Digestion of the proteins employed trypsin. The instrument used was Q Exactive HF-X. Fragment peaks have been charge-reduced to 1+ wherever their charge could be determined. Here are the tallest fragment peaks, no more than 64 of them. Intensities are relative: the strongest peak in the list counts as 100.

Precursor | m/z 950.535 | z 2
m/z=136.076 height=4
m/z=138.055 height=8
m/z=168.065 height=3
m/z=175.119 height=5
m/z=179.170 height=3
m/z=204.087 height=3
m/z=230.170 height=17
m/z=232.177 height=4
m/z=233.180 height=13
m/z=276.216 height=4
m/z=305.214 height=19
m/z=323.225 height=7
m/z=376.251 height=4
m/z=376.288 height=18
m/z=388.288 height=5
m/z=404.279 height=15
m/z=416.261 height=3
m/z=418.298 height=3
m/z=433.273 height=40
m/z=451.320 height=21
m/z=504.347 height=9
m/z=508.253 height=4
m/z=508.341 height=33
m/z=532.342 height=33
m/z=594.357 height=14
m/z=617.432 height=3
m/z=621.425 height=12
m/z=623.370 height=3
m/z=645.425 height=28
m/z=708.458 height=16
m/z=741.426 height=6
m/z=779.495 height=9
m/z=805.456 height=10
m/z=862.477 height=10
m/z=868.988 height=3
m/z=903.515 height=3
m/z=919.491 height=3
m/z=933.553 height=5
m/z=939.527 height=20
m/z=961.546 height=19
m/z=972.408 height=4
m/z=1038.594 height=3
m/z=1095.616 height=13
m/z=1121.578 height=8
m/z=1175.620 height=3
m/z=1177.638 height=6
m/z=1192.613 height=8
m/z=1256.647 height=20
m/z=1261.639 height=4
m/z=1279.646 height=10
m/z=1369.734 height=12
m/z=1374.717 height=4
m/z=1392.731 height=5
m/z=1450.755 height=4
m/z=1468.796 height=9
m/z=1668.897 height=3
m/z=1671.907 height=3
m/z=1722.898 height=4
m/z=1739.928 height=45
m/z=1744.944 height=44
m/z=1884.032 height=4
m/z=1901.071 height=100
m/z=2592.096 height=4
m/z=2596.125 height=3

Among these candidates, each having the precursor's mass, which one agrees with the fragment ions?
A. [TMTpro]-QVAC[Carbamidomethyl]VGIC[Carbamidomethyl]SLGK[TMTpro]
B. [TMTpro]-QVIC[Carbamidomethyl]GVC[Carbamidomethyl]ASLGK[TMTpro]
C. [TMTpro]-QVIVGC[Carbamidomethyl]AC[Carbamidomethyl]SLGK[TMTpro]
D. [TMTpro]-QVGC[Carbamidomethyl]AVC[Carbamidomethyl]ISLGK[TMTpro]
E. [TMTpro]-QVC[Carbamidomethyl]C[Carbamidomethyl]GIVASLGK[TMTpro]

[TMTpro]-QVIC[Carbamidomethyl]GVC[Carbamidomethyl]ASLGK[TMTpro], choice B.

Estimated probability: 99%
Peaks accounted for:
  433.273 b1
  532.342 b2
  508.341 y2
  645.425 b3
  451.320 y1
  939.527 y6
  305.214 tag ion
  961.546 b6
  708.458 y4
  1095.616 y8
  621.425 y3
  862.477 b5
  1279.646 b9
  805.456 b4
  779.495 y5
  504.347 a2
  1121.578 b7
  1192.613 b8
  933.553 a6
  1392.731 b10
  1261.639 b9-H2O
  1374.717 b10-H2O
  617.432 a3
  1038.594 y7